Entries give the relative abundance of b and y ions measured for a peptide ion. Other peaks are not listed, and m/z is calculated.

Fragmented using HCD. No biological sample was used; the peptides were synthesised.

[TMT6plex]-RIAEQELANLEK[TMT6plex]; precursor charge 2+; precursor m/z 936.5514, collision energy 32
376.2757 100 y1
386.2713 26 b1
505.3183 28 y2
618.4024 15 y3
627.8538 10 b9(2+)
699.4351 40 b4
732.4453 11 y4
748.9172 12 b11(2+)
803.4824 18 y5
827.4937 7 b5
916.5665 22 y6
956.5363 30 b6
1140.6575 9 b8
1173.6677 27 y8
1496.8270 32 b11

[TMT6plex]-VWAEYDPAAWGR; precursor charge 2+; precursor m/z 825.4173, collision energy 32
175.1190 7 y1
232.1404 2 y2
329.2386 29 b1
418.2197 2 y3
515.3179 9 b2
586.3550 5 b3
657.3467 100 y6
715.3976 8 b4
878.4610 4 b5
935.4370 3 y8
993.4879 58 b6
1064.4796 4 y9
1135.5167 6 y10
1161.5778 3 b8
1232.6149 5 b9
1321.5961 15 y11
1475.7157 2 b11

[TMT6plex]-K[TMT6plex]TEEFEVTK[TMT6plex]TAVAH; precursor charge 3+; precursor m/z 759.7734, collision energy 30
156.0768 100 y1
227.1139 52 y2
326.1823 17 y3
397.2194 7 y4
409.2628 13 b3(2+)
473.7841 14 b4(2+)
498.2671 9 y5
528.3242 6 y8(2+)
547.3184 9 b5(2+)
611.8396 24 b6(2+)
661.3738 17 b7(2+)
855.5250 6 y6
890.5266 10 b9(2+)
941.0505 7 b10(2+)
976.5690 35 b11(2+)
1026.1033 45 b12(2+)
1055.6411 7 y8
1061.6218 90 b13(2+)